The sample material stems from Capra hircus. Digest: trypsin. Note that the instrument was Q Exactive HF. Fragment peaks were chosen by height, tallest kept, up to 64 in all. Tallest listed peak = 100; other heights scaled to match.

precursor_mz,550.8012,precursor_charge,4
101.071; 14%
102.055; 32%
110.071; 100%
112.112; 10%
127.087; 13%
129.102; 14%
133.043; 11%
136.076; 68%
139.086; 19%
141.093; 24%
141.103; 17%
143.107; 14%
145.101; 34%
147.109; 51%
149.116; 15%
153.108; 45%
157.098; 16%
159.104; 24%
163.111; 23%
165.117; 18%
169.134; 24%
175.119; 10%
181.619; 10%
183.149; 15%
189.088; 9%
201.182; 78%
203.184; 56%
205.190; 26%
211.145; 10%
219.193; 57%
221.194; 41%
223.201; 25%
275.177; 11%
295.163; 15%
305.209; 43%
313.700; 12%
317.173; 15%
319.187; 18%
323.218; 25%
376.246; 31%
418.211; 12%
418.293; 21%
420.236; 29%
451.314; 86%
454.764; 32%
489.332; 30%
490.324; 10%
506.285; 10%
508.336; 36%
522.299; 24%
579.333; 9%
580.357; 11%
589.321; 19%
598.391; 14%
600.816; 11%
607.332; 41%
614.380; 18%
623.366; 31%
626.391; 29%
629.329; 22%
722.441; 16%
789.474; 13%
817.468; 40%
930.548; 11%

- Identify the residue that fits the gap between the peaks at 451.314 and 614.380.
  The separation is 163.066, consistent with tyrosine (Y) at residue mass 163.063.

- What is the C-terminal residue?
  Lysine, K.

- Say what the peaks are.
  y1: 451.314
y2: 614.380
b1: 376.246
b2: 489.332
b3: 626.391
b3^2: 313.700
b7^2: 454.764
b9^2: 600.816
b10^2: 629.329
a3: 598.391
imm E: 102.055
imm H: 110.071
imm Y: 136.076
intact tag: 305.209

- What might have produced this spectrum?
  (+304.21)-AIHPGAGYEGISEYK(+304.21)
Reliability: 99%
Further peaks fit a co-eluting peptide: (+304.21)-SNTPILVDGK(+304.21) (3+), giving b2 506.285, y2 508.336, b3 607.332, y3 623.366, b5 817.468, b6 930.548